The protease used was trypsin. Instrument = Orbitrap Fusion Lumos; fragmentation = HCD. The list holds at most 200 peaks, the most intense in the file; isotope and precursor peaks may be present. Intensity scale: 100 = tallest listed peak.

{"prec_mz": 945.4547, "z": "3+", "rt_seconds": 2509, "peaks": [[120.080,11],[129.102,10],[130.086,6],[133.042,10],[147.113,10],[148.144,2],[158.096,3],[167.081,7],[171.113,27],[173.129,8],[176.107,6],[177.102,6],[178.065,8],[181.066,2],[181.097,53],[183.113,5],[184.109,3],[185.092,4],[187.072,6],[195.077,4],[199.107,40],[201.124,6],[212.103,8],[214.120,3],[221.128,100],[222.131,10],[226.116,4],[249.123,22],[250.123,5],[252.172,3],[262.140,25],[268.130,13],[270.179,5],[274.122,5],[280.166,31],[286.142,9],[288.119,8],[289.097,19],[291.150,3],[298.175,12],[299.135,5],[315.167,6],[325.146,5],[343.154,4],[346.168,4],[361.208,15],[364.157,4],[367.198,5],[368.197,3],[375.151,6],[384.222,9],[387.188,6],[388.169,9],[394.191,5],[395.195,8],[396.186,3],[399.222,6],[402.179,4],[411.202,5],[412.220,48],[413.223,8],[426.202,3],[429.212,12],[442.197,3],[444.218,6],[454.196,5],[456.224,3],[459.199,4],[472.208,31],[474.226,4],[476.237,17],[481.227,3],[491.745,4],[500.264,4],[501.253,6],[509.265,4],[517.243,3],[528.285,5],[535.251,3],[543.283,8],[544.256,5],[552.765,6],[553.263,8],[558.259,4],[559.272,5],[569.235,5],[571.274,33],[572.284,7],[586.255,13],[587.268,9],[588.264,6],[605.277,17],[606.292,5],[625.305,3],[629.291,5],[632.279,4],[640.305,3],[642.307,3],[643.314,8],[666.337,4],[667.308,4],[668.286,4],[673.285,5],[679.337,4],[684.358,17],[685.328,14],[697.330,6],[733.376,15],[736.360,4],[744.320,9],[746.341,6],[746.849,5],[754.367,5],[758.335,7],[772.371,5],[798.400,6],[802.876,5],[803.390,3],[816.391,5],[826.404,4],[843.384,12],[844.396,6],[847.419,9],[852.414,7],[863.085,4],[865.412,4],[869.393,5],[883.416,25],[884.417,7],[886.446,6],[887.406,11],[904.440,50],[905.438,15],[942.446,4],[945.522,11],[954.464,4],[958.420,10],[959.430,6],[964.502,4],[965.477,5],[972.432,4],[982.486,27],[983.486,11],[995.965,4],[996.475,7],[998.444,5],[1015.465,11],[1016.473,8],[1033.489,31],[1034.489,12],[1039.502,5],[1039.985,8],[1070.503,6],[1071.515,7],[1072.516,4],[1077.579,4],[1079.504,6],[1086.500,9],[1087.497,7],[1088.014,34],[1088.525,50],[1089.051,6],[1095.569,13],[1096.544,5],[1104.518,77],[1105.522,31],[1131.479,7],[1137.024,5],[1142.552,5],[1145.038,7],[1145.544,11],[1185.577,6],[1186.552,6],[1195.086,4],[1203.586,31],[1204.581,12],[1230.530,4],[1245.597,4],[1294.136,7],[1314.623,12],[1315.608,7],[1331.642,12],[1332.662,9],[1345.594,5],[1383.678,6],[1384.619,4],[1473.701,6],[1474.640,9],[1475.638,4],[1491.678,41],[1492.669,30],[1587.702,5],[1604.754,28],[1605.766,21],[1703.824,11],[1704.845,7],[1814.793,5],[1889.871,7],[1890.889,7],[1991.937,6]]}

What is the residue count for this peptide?
Residues: 26.

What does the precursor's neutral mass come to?
By the relation M = (m/z − 1.00728) × 3, M is 2833.342 Da.

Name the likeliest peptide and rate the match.
TFPTVNPSTGEVIC(+57.02)QVAEGNKEDVDK
Confidence: confident

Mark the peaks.
147.11: y1, 262.14: y2, 361.21: y3, 476.24: y4, 605.28: y5, 733.38: y6, 847.42: y7, 904.44: y8, 1033.49: y9, 517.24: y9²⁺, 1104.52: y10, 552.77: y10²⁺, 1203.59: y11, 1331.64: y12, 1491.68: y13, 746.34: y13²⁺, 1604.75: y14, 802.88: y14²⁺, 1703.82: y15, 852.41: y15²⁺, 1889.87: y17, 995.97: y18²⁺, 1039.50: y19²⁺, 1088.01: y20²⁺, 1145.04: y21²⁺, 249.12: b2, 129.10: y1-H2O, 130.09: y1-NH3, 587.27: y5-H2O, 887.41: y8-NH3, 1015.47: y9-H2O, 1086.50: y10-H2O, 544.26: y10-NH3²⁺, 1185.58: y11-H2O, 1186.55: y11-NH3, 1314.62: y12-NH3, 1474.64: y13-NH3, 1079.50: y20-NH3²⁺, 429.21: b4-H2O, 528.29: b5-H2O, 643.31: b6-NH3, 826.40: b8-H2O, 221.13: a2, 167.08: internal PS-H2O, 171.11: internal VA, 173.13: internal TV-CO, 181.10: internal PT-H2O, 183.11: internal TV-H2O, 184.11: internal NP-CO, 185.09: internal PS, 187.07: internal GE, 199.11: internal PT, 201.12: internal TV, 212.10: internal NP, 214.12: internal VN, 268.13: internal PST-H2O, 274.12: internal IC(+57.02), 280.17: internal PTV-H2O, 286.14: internal PST, 288.12: internal TGE, 289.10: internal C(+57.02)Q, 298.18: internal PTV, 299.14: internal NPS, 315.17: internal TVN, 375.15: internal STGE, 387.19: internal TGEV, 399.22: internal GEVI, 402.18: internal IC(+57.02)Q, 412.22: internal PTVN, 459.20: internal C(+57.02)QVA, 501.25: internal VIC(+57.02)Q, 571.27: internal PSTGEV, 120.08: Imm-F, 133.04: Imm-C(cam), 222.13: a2 isotope, 413.22: internal PTVN isotope, 553.26: y10²⁺ isotope, 905.44: y8 isotope, 1016.47: y9-H2O isotope, 1034.49: y9 isotope, 1087.50: y10-H2O isotope, 1105.52: y10 isotope, 1145.54: y21²⁺ isotope, 1204.58: y11 isotope, 1475.64: y13-NH3 isotope, 1492.67: y13 isotope, 1605.77: y14 isotope, 1890.89: y17 isotope